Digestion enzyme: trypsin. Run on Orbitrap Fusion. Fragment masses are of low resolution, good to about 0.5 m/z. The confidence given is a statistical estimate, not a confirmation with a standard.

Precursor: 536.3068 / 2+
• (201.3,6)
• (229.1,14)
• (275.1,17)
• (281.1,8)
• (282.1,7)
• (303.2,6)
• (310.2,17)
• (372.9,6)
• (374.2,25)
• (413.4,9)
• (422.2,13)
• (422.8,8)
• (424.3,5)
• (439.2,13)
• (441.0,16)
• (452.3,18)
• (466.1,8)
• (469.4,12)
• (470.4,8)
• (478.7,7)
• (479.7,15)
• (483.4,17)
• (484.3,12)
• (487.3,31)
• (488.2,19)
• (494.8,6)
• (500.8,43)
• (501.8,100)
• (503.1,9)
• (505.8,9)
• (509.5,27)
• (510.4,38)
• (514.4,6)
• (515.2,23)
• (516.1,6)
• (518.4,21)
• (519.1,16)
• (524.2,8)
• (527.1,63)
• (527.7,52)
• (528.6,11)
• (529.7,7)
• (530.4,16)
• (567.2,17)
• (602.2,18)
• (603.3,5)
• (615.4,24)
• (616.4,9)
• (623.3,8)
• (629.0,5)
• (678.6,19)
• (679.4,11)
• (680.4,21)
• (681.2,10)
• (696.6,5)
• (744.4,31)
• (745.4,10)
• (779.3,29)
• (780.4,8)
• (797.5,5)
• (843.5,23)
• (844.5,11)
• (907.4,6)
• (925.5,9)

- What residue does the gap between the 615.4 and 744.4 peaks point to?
  Spacing 129.0 -> glutamate (E), residue mass 129.0.

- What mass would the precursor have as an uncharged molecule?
  1070.599 Da, obtained as 2 × (m/z − 1.00728).

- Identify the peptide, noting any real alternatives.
  #1 EVVEQIVQK (prob. 99%)

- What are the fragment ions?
  m/z 275.1: y2
m/z 374.2: y3
m/z 487.3: y4
m/z 615.4: y5
m/z 744.4: y6
m/z 372.9: y6^2
m/z 843.5: y7
m/z 422.2: y7^2
m/z 229.1: b2
m/z 797.5: b7
m/z 310.2: b3-18
m/z 439.2: b4-18
m/z 567.2: b5-18
m/z 680.4: b6-18
m/z 779.3: b7-18
m/z 907.4: b8-18
m/z 925.5: b8 or y8-17
m/z 527.1: precursor-18^2
m/z 616.4: y5+i
m/z 681.2: b6-18+i
m/z 745.4: y6+i
m/z 844.5: y7+i

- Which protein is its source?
  Cell envelope-related transcriptional attenuator domain-containing protein (B2M23_07210, A0AAC9QTE0), residues 223 to 231.